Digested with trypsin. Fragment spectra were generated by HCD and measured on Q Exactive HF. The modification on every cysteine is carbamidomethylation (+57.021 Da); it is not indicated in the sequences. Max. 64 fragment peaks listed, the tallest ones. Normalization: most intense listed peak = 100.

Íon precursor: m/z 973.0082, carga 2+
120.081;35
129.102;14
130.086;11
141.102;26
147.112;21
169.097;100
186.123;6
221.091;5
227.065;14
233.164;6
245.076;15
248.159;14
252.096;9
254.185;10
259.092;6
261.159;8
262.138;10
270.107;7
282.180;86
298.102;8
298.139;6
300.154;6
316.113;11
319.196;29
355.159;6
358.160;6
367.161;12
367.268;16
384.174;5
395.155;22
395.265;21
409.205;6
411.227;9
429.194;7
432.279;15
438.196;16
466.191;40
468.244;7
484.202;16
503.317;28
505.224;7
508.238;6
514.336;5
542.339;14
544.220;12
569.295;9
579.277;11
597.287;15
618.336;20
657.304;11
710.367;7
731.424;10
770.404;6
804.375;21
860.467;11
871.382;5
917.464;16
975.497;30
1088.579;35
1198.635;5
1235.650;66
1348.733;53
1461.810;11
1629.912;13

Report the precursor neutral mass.
Neutral mass = 2 × (m/z − 1.00728) = 1944.002 Da.

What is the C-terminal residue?
K, lysine.

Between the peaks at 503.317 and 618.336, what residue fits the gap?
gap=115.019; residue=aspartate (D); residue mass=115.027

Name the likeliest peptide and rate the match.
* EN[Deamidated]APAIIFIDEIDAIATK (0.98)

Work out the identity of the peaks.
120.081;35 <immonium F>
129.102;14 <y1-H2O>
130.086;11 <y1-NH3>
141.102;26 <int. AP-CO>
147.112;21 <y1>
169.097;100 <int. AP>
186.123;6 <?>
221.091;5 <?>
227.065;14 <b2-H2O>
233.164;6 <int. IF-CO>
245.076;15 <b2>
248.159;14 <y2>
252.096;9 <?>
254.185;10 <?>
259.092;6 <?>
261.159;8 <int. IF>
262.138;10 <?>
270.107;7 <?>
282.180;86 <int. PAI>
298.102;8 <b3-H2O>
298.139;6 <?>
300.154;6 <int. IDA>
316.113;11 <b3>
319.196;29 <y3>
355.159;6 <int. N[Deamidated]APA>
358.160;6 <int. IDE>
367.161;12 <?>
367.268;16 <?>
384.174;5 <?>
395.155;22 <b4-H2O>
395.265;21 <int. PAII>
409.205;6 <?>
411.227;9 <?>
429.194;7 <int. EIDA>
432.279;15 <y4>
438.196;16 <?>
466.191;40 <b5-H2O>
468.244;7 <?>
484.202;16 <b5>
503.317;28 <y5>
505.224;7 <int. FIDE>
508.238;6 <?>
514.336;5 <?>
542.339;14 <?>
544.220;12 <?>
569.295;9 <?>
579.277;11 <b6-H2O>
597.287;15 <b6>
618.336;20 <y6>
657.304;11 <?>
710.367;7 <b7>
731.424;10 <y7>
770.404;6 <?>
804.375;21 <?>
860.467;11 <y8>
871.382;5 <?>
917.464;16 <?>
975.497;30 <y9>
1088.579;35 <y10>
1198.635;5 <?>
1235.650;66 <y11>
1348.733;53 <y12>
1461.810;11 <y13>
1629.912;13 <y15>

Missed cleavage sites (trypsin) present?
Zero.

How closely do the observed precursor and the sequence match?
Theory gives m/z 973.0119; the error is then -3.8 ppm.

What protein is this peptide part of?
26S proteasome regulatory subunit 6B (Psmc4, P54775), residues 256 to 273.